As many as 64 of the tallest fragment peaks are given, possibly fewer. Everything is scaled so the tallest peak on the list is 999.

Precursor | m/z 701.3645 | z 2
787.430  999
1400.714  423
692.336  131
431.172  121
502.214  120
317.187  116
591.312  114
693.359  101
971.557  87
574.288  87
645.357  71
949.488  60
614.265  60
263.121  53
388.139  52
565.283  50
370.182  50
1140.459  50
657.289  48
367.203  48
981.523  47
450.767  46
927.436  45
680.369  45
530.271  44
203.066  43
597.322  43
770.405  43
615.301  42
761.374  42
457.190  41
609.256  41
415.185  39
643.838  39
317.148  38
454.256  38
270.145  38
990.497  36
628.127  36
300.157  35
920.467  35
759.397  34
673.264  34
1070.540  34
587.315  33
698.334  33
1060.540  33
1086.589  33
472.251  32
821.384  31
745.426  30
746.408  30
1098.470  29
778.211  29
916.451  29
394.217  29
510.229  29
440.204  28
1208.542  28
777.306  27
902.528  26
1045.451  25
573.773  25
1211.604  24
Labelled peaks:
203.066  b2
300.157  internal-LDA
317.187  y3
394.217  y7^2+
431.172  b4
450.767  y8^2+
454.256  y4
502.214  b5
574.288  y5-NH3
591.312  y5
615.301  b6
770.405  y7-NH3
787.430  y7
971.557  y9
1086.589  y10
First choice: DSLDALPVHHAAR
Confidence: 99%
Modifications: none | Theoretical neutral mass: 1400.7161 Da | Mass error: -1.2 ppm | Cleavages seen: 8 of 12 | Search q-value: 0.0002 | Protein: Espin (Espn, Q9ET47) | Location: 33-45 | Observed mass: 1400.714 Da | Order not fixed by the main ion series: D1-S2, P7-V8, A11-R13

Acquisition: Taxonomy: Mus musculus. Recorded for this sample: material: sperm from caudal epididymis; time: 8 weeks old; multiplexed genotypes: Tmem232 knockout and wild type. Proteolytic enzyme: trypsin. Acquisition instrument: timsTOF Pro. Charge deconvolution was applied to those fragments whose charge was readable.